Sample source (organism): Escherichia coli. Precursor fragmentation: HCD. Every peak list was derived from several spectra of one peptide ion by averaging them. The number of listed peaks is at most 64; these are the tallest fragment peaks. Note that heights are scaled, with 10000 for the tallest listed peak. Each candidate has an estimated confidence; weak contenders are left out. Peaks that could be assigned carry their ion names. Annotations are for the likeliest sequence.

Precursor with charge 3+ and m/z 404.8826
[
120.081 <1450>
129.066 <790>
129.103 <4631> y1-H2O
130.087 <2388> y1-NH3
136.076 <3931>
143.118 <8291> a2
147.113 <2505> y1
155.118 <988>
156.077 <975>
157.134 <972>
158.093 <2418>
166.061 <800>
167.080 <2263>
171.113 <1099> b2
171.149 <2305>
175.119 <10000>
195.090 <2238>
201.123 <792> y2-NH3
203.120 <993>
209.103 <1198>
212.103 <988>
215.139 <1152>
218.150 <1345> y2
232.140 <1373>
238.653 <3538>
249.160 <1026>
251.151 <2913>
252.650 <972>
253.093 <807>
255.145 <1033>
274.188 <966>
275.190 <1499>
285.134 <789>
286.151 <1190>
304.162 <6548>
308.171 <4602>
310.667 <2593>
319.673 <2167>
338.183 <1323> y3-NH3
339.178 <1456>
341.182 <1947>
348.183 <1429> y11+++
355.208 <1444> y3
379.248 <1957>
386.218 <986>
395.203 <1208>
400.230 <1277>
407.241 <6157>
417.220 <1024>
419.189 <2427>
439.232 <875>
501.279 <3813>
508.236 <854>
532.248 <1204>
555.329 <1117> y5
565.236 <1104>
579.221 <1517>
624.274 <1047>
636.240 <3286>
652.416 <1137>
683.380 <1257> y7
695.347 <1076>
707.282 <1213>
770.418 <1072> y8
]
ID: GITGNSGASLHAK
Probability: 0.99
Also possible: none close
Mods: none | Molecular formula: C50H85N17O18 | Calculated monoisotopic mass: 1211.6258 Da | Explained intensity: 22% | Organism: Escherichia coli